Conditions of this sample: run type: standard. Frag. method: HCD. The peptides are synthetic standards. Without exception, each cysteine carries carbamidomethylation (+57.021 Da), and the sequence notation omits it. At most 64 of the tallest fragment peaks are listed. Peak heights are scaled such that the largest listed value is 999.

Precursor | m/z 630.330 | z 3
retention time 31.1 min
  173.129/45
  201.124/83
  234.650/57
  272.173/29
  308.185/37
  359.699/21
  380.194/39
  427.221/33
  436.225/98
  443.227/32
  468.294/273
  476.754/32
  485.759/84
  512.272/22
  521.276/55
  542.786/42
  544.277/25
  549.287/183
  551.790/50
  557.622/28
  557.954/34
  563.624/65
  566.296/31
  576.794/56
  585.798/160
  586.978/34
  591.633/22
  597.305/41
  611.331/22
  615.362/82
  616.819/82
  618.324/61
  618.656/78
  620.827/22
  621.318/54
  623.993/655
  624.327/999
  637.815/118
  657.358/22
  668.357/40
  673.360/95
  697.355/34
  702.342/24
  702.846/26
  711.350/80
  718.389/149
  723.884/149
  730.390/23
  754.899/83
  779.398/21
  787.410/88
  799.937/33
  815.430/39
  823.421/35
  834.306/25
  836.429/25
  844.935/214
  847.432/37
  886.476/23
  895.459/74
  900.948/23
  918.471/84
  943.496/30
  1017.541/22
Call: VTNQTLTKSEGDFPVPR
Estimated probability: 0.99
PTMs: none
Calculated mass: 1887.9690 Da
Share of listed intensity explained: 54%
Residues the ladder does not order: N3-Q4, K8-E10, P14-V15, P16-R17
Assigned peaks:
173.129 → a2+
201.124 → b2+
234.650 → y4++
272.173 → y2+
308.185 → y5++
443.227 → b4+
468.294 → y4+
542.786 → b10-H2O++
544.277 → b5+
551.790 → b10++
563.624 → y15+++
566.296 → y10++
597.305 → y16+++
615.362 → y5+
616.819 → y11++
624.327 → precursor-H2O+++
637.815 → b12++
657.358 → b6+
673.360 → y12++
702.342 → b13-H2O++
702.846 → b13-H2O++ isotope
711.350 → b13++
723.884 → y13++
730.390 → y6+
779.398 → y14-NH3++
787.410 → y7+
836.429 → y15-NH3++
844.935 → y15++
895.459 → y16++